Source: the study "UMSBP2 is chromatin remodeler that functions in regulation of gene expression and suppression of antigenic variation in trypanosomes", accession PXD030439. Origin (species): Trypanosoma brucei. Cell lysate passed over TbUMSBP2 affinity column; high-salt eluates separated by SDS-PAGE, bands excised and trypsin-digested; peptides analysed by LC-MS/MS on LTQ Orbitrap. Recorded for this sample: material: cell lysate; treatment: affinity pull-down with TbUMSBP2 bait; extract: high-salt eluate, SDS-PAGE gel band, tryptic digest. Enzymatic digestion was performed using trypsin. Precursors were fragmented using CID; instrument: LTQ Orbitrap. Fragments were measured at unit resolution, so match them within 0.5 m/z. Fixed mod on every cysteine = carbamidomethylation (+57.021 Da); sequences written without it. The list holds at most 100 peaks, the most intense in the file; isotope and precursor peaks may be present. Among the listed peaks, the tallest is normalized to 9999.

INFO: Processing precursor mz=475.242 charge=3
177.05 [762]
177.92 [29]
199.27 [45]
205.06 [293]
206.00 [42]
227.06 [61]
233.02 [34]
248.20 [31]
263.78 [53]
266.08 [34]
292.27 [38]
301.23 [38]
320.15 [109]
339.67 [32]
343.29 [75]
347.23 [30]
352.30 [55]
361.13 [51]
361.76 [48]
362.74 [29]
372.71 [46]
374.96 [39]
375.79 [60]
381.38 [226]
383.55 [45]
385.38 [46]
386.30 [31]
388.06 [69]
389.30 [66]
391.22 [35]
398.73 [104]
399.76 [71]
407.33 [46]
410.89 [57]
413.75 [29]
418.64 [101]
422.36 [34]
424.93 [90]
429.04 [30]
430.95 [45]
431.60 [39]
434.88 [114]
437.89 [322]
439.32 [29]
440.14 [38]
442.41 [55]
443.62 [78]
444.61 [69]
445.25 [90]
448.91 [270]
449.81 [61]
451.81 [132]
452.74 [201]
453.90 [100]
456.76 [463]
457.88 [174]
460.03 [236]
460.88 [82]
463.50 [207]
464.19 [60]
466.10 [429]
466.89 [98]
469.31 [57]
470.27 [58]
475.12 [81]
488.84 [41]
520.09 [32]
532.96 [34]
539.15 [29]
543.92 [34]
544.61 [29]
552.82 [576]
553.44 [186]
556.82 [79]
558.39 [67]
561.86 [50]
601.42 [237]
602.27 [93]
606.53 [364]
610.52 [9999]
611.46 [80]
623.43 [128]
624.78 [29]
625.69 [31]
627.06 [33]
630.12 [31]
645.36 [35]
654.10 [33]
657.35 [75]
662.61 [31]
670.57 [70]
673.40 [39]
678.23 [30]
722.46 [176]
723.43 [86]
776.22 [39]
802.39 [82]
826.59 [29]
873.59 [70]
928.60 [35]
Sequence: GFDETIREEVTK
Confidence in the match: 90%
Other possibilities: none found
Calculated monoisotopic mass: 1422.6991 Da
Explained intensity: 65%
From protein: Trypanothione reductase (TPR, P39051)
Location: 229-240
Assignments: 177.05 a2, 205.06 b2, 381.38 y6²⁺, 437.89 y7²⁺, 448.91 b4, 449.81 b4+i, 552.82 y9²⁺, 601.42 y10-H2O²⁺, 610.52 y10²⁺